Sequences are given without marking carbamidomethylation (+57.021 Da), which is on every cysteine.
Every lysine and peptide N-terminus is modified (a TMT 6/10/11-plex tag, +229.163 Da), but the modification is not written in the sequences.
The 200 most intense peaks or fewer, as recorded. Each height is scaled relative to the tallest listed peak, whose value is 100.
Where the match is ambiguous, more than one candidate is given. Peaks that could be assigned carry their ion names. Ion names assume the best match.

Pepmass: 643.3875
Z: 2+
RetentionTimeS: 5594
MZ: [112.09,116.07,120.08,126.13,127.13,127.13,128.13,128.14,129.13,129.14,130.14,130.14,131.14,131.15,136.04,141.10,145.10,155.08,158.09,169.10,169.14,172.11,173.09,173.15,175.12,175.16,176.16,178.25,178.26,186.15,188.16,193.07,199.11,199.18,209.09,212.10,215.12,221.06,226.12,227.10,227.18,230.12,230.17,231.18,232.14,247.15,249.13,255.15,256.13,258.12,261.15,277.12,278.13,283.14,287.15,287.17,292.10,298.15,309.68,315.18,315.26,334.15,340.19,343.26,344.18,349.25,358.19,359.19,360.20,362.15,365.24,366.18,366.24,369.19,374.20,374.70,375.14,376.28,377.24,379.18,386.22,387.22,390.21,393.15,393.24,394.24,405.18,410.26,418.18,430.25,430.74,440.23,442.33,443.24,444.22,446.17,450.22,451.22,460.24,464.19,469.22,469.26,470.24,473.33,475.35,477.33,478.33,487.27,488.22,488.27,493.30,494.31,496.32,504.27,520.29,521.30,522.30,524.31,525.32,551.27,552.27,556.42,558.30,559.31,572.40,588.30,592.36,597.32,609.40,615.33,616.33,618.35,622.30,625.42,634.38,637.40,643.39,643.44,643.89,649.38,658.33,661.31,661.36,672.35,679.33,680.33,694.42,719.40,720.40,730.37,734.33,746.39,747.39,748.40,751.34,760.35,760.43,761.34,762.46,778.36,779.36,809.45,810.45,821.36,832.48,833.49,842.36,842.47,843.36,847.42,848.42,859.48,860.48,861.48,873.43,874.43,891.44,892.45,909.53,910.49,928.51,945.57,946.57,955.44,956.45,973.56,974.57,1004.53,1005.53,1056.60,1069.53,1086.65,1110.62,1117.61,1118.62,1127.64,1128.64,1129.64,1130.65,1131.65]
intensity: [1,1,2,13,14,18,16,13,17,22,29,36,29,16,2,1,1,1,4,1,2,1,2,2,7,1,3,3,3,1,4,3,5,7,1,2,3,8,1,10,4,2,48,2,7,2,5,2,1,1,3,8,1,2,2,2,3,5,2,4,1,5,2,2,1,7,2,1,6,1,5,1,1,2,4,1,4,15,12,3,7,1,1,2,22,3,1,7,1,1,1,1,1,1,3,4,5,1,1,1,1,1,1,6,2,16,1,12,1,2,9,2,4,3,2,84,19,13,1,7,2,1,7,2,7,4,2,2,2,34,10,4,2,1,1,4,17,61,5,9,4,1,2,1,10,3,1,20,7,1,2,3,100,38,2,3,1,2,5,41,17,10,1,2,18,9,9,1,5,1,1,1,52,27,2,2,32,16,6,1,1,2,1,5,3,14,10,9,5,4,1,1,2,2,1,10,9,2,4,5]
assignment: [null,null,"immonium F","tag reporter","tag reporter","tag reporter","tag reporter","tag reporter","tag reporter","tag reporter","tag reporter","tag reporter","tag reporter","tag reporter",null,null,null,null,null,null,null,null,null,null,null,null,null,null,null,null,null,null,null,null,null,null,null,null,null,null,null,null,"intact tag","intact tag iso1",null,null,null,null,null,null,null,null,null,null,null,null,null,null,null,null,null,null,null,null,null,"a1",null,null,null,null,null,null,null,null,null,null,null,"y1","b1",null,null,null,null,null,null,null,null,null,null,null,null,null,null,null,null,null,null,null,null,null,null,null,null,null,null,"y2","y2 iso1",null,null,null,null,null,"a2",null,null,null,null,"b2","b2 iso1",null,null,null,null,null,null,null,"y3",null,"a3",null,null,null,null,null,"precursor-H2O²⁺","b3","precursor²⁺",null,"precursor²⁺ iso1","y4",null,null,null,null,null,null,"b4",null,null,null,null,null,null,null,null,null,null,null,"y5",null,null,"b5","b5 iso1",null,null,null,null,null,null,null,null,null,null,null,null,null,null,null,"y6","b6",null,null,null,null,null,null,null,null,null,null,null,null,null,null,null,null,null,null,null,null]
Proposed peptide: FFIGDTK
Match confidence: fairly high, 90%
Close rivals: none in contention
Modified residues: only the fixed ones | Elemental formula: C56[13C]8H98N10[15N]2O15 | Error: +9.4 ppm | Share of listed intensity explained: 28% | Cleavages seen: 6 of 6 | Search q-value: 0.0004

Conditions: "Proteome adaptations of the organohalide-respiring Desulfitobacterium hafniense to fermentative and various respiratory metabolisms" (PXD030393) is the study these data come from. The biological material was derived from Desulfitobacterium hafniense DCB-2. Recorded for this sample: strain: DCB-2; material: cells; extract: OFF-Gel peptide fraction; fraction: 07. Protein digestion was performed with trypsin. Acquired on Orbitrap Fusion Lumos with HCD.